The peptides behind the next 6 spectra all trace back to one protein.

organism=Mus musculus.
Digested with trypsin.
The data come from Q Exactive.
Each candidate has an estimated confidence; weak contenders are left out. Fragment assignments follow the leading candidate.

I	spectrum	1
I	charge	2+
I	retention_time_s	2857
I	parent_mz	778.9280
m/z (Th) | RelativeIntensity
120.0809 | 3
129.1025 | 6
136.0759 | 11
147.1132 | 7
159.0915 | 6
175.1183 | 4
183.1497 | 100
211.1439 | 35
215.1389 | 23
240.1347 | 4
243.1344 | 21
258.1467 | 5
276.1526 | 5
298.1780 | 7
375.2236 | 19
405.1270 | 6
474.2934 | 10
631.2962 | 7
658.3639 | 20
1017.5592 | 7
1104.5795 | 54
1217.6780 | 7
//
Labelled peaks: 147.11 [y1 +K], 276.15 [y2 +E], 375.22 [y3 +V], 474.29 [y4 +V], 1017.56 [y9], 1104.58 [y10 +S], 1217.68 [y11 +I], 243.13 [b2 +LE], 129.10 [y1-H2O], 258.15 [y2-H2O], 215.14 [a2], 183.15 [internal PI-CO], 211.14 [internal PI], 298.18 [internal PIS], 405.13 [internal SSDD]
Hits:
* LEPISSDDLLVVEK (confident)

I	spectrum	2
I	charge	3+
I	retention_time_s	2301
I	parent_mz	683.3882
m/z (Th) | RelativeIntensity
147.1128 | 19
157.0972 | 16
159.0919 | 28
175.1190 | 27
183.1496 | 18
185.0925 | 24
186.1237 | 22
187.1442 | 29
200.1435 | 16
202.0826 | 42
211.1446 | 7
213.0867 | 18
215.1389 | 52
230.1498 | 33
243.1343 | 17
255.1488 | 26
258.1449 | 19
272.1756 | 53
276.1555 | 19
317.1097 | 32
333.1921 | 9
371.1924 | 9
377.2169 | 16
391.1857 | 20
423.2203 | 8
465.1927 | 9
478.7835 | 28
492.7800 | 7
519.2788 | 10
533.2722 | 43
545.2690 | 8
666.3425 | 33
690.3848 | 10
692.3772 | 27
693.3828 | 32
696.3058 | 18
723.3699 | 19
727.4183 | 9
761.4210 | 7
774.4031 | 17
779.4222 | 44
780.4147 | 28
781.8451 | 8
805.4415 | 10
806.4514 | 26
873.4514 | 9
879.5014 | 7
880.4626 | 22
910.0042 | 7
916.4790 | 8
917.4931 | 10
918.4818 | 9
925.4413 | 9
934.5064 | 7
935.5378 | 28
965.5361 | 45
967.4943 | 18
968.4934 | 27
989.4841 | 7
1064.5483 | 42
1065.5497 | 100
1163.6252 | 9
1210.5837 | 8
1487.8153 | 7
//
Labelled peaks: 147.11 [y1 +K], 276.16 [y2 +E], 391.19 [y3 +D], 519.28 [y4 +K], 666.34 [y5 +F], 779.42 [y6 +I], 965.54 [y8 +SV], 910.00 [y16 2+], 230.15 [b2 +TK], 377.22 [b3 +F], 774.40 [b7], 492.78 [b9 2+ +PI], 258.14 [y2-H2O], 761.42 [y6-H2O], 333.19 [internal KFG], 423.22 [internal PDPI]
Hits:
* TKFGKPDPIVSVIFKDEK (confident)

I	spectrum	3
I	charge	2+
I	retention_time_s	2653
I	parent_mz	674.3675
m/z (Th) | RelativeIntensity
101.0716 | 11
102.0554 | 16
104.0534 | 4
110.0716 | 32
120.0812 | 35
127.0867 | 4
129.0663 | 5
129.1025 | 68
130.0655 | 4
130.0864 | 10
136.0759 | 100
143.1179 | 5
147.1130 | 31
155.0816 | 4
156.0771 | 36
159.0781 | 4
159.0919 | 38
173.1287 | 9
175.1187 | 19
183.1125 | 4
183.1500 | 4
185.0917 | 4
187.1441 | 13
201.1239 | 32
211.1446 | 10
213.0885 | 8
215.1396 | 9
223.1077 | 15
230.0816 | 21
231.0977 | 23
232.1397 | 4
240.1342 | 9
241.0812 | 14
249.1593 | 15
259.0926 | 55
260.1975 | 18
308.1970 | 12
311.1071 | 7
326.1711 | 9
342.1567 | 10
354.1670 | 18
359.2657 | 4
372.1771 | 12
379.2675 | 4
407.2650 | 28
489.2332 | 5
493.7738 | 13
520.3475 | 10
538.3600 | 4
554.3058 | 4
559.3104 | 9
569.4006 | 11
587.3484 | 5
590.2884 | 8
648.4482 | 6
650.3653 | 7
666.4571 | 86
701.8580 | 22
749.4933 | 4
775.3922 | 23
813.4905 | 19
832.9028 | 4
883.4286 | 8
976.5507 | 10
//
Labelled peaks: 147.11 [y1 +K], 260.20 [y2 +I], 359.27 [y3 +V], 569.40 [y5 +PL], 666.46 [y6 +P], 813.49 [y7 +M(+15.99)], 976.55 [y8 +Y], 259.09 [b2 +EE], 372.18 [b3 +L], 129.10 [y1-H2O], 130.09 [y1-NH3], 749.49 [y7-CH4SO], 241.08 [b2-H2O], 354.17 [b3-H2O], 102.06 [a1], 231.10 [a2], 183.15 [internal PL-CO], 211.14 [internal PL], 308.20 [internal PPL], 311.11 [internal YM(+15.99)], 407.27 [internal PPLV], 520.35 [internal PPLVI], 104.05 [M immonium], 136.08 [Y immonium]
Hits:
* EELYM(+15.99)PPLVIK (confident)

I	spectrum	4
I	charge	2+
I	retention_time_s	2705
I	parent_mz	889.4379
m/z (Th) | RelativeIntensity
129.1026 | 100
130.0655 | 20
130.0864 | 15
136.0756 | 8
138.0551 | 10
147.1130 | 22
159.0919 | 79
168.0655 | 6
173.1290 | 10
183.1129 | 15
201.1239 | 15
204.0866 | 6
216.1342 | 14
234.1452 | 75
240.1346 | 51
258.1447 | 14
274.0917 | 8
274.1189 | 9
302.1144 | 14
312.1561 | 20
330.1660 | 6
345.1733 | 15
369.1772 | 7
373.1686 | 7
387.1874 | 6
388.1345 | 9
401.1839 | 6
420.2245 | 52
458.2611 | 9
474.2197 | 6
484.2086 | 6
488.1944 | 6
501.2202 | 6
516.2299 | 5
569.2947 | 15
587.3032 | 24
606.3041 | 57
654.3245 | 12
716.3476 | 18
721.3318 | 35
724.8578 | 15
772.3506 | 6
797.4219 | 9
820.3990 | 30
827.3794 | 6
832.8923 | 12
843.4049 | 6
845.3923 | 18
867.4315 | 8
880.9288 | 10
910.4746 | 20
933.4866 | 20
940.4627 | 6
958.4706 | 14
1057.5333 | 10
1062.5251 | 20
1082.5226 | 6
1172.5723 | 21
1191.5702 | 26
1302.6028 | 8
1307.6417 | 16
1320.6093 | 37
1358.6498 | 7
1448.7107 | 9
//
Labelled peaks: 147.11 [y1 +K], 234.15 [y2 +S], 420.22 [y3 +W], 606.30 [y4 +W], 721.33 [y5 +D], 820.40 [y6 +V], 933.49 [y7 +I], 1062.53 [y8 +E], 1191.57 [y9 +E], 1320.61 [y10 +E], 1448.71 [y11 +K], 724.86 [y11 2+], 832.89 [y13 2+ +SE], 201.12 [b2 +LS], 330.17 [b3 +E], 458.26 [b4 +K], 587.30 [b5 +E], 716.35 [b6 +E], 845.39 [b7 +E], 958.47 [b8 +I], 1057.53 [b9 +V], 1172.57 [b10 +D], 1358.65 [b11 +W], 129.10 [y1-H2O], 130.09 [y1-NH3], 216.13 [y2-H2O], 1302.60 [y10-H2O], 183.11 [b2-H2O], 312.16 [b3-H2O], 569.29 [b5-H2O], 827.38 [b7-H2O], 940.46 [b8-H2O], 173.13 [a2], 880.93 [p-NH3 2+], 240.13 [internal EK-H2O], 258.14 [internal EK], 274.12 [internal WS], 302.11 [internal DW], 345.17 [internal WW-CO], 369.18 [internal EKE-H2O], 373.17 [internal WW], 387.19 [internal EKE], 388.13 [internal EEE], 401.18 [internal VDW], 474.22 [internal SEKE], 488.19 [internal DWW], 501.22 [internal EEEI], 516.23 [internal EKEE], 159.09 [W immonium]
Hits:
* LSEKEEEIVDWWSK (confident)

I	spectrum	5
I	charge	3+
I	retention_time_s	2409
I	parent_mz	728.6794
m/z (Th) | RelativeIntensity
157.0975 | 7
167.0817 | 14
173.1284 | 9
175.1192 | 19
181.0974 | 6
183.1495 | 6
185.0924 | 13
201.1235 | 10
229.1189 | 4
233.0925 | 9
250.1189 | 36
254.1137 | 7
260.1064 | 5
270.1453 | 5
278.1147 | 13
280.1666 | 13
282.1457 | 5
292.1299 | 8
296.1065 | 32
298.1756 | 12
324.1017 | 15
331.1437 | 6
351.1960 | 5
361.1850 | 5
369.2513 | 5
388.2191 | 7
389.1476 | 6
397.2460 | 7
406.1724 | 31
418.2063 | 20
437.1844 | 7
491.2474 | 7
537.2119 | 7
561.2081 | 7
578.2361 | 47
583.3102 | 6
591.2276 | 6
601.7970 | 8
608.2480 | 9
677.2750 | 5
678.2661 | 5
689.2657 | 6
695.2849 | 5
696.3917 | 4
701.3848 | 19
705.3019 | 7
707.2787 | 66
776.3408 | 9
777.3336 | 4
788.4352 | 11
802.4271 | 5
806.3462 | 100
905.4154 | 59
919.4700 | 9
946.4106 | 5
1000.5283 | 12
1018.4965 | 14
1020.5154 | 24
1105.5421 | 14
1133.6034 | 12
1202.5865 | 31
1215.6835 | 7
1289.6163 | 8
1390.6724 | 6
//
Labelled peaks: 175.12 [y1 +R], 361.19 [y3 +GE], 181.10 [y3 2+], 418.21 [y4 +G], 578.24 [y5 +C(+57.02)], 707.28 [y6 +E], 806.35 [y7 +V], 905.42 [y8 +V], 1018.50 [y9 +L], 1105.54 [y10 +S], 1202.59 [y11 +P], 601.80 [y11 2+], 1289.62 [y12 +S], 1390.67 [y13 +T], 278.11 [b2 +NY], 406.17 [b3 +Q], 537.21 [b4 +M], 608.25 [b5 +A], 695.28 [b6 +S], 561.21 [y5-NH3], 689.27 [y6-H2O], 260.11 [b2-H2O], 389.15 [b3-NH3], 591.23 [b5-NH3], 677.28 [b6-H2O], 678.27 [b6-NH3], 776.34 [b7-H2O], 777.33 [b7-NH3], 250.12 [a2], 157.10 [internal SP-CO], 167.08 [internal SP-H2O], 173.13 [internal VT-CO], 185.09 [internal SP], 201.12 [internal VT], 229.12 [internal VE], 280.17 [internal PSL-H2O], 292.13 [internal YQ], 298.18 [internal PSL], 331.14 [internal QMA], 397.25 [internal PSLV]
Hits:
* NYQMASVTSPSLVVEC(+57.02)GGER (confident)

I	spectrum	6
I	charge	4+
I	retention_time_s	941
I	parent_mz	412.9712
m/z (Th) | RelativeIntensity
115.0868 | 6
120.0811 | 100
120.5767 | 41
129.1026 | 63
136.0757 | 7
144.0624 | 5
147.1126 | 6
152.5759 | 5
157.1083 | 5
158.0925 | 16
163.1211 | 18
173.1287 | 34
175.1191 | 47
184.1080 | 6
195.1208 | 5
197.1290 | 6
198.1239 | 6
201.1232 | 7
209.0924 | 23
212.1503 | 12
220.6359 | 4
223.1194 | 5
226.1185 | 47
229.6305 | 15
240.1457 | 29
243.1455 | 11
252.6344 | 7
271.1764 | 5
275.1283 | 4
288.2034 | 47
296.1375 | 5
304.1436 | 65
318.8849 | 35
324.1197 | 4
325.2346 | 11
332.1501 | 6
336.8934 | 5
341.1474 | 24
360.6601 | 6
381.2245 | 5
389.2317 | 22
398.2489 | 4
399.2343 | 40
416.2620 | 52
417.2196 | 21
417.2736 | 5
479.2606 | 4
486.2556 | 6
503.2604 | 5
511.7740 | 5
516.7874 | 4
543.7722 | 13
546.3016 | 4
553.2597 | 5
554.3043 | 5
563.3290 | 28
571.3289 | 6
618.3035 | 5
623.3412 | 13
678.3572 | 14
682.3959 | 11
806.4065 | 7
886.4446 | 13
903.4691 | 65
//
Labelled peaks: 175.12 [y1 +R], 288.20 [y2 +I], 416.26 [y3 +Q], 563.33 [y4 +F], 678.36 [y5 +D], 903.47 [y7 +PQ], 304.14 [b2 +RM(+15.99)], 152.58 [b2 2+], 252.63 [b4 2+ +LS], 618.30 [b5 +N], 486.26 [b8 2+ +KPQ], 543.77 [b9 2+ +D], 157.11 [y1-H2O], 158.09 [y1-NH3], 271.18 [y2-NH3], 398.25 [y3-H2O], 399.23 [y3-NH3], 546.30 [y4-NH3], 886.44 [y7-NH3], 240.15 [b2-CH4SO], 144.06 [b2-NH3 2+], 554.30 [b5-CH4SO], 682.40 [b6-CH4SO], 389.23 [a3], 173.13 [internal LS-CO], 198.12 [internal PQ-CO], 201.12 [internal LS], 226.12 [internal PQ], 243.15 [internal NK], 341.15 [internal PQD], 120.08 [F immonium]
Hits:
* RM(+15.99)LSNKPQDFQIR (confident)

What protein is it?
Myoferlin (Myof, Q69ZN7).